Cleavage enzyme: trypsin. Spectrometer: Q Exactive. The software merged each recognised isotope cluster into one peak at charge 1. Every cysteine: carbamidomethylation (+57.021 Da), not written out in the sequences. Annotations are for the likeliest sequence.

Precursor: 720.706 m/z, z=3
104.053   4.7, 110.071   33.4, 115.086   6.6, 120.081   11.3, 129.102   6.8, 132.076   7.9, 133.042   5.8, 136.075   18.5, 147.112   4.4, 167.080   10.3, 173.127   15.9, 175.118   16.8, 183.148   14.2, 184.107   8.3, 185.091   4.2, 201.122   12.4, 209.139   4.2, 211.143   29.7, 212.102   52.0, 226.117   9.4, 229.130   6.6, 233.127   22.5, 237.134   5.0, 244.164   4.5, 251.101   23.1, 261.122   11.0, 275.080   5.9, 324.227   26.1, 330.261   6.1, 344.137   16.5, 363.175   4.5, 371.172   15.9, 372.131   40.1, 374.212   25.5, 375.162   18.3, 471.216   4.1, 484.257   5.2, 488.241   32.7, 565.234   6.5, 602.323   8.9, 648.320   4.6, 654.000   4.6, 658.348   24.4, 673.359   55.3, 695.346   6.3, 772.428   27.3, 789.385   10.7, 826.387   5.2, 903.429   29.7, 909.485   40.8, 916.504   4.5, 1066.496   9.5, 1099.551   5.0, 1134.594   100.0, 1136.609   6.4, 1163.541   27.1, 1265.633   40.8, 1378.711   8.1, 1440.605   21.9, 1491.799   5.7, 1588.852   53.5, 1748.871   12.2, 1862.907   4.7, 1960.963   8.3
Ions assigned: y10 at 1134.59; y6 at 673.36; y14 at 1588.85; internal-PN at 212.10; y8 at 909.49; y11 at 1265.63; internal-PNC at 372.13; imm. H at 110.07; internal-PL at 211.14; y7 at 772.43; internal-PLI at 324.23; y3 at 374.21; y1 at 175.12; a2 at 173.13; internal-CPL at 371.17; internal-PL-CO at 183.15; b2 at 201.12; y15 at 1748.87; internal-SP-H2O at 167.08; internal-PQ at 226.12; y5 at 602.32; internal-PN-CO at 184.11; y12 at 1378.71; y2-NH3 at 229.13; internal-PNCPLI at 695.35; internal-NC at 275.08; imm. C(cam) at 133.04; y13 at 1491.80; internal-CPLI at 484.26; internal-HV at 237.13; imm. M at 104.05; y17^3 at 654.00; internal-PQH at 363.18; internal-HV-CO at 209.14; internal-SP at 185.09
Match: ISPNCPLIMPQHVALDQAR [99%]
Modifications: only the fixed ones; Theoretical neutral mass: 2159.0980 Da; Backbone bonds with an ion: 13 of 18; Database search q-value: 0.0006